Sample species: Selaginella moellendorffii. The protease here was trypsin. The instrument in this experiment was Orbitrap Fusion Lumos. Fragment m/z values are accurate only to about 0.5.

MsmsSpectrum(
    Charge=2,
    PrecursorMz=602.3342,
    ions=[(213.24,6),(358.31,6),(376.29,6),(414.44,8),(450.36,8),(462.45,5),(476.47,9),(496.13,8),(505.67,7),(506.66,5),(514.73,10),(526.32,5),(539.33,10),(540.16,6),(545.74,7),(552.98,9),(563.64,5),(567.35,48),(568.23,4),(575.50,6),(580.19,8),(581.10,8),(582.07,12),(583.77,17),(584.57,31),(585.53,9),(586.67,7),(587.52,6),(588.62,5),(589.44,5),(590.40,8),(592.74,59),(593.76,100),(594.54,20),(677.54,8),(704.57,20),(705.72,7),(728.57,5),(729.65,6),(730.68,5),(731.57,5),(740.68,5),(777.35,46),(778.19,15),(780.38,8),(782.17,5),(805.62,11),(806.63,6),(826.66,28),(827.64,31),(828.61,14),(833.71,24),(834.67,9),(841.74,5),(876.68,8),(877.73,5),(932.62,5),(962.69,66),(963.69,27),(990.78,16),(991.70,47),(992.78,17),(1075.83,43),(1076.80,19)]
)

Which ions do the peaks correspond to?
y4 476.47
y6 +VE 704.57
y7 +E 833.71
y8 +E 962.69
y9 +L 1075.83
b6 728.57
b7 +L 841.74
parent-H2O²⁺ 593.76
y6+i 705.72
y7+i 834.67
y8+i 963.69
y9+i 1076.80

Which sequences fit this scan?
KLEEVELTSR
How sure: secure
Next best: none in contention

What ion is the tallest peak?
That's parent-H2O²⁺ at m/z 593.76, in other words the whole peptide after loss of water.